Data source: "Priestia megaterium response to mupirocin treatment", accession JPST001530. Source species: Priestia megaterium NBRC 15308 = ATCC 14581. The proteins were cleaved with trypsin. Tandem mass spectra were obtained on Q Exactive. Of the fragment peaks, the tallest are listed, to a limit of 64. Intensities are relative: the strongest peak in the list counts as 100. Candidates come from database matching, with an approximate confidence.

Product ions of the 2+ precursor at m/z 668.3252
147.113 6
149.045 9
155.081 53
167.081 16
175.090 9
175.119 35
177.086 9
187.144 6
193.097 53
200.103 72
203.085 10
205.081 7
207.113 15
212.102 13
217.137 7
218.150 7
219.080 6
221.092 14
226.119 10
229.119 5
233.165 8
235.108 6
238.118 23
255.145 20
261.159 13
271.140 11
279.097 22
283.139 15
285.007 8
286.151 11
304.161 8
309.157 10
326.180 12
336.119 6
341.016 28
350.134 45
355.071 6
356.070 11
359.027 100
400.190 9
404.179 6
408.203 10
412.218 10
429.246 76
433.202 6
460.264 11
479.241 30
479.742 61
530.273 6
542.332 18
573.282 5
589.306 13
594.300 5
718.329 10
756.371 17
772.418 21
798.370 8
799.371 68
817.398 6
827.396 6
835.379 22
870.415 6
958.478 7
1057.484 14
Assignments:
y1+	147.11
y2+	218.15
y4+	429.25
y5+	542.33
y7+	772.42
b2+	221.09
b3+	336.12
y4-NH3+	412.22
a2+	193.10
Call: GYDDLTELPNAK, probability 99%
Molecular formula: C58H90N14O22; Mass error: +0.3 ppm; Share of listed intensity explained: 18%; Cleavages seen: 7 of 11; From protein: dUTPase family protein (BG04_1738, A0A0B6AWN5); Position in protein: 83-94; Observed mass: 1334.636 Da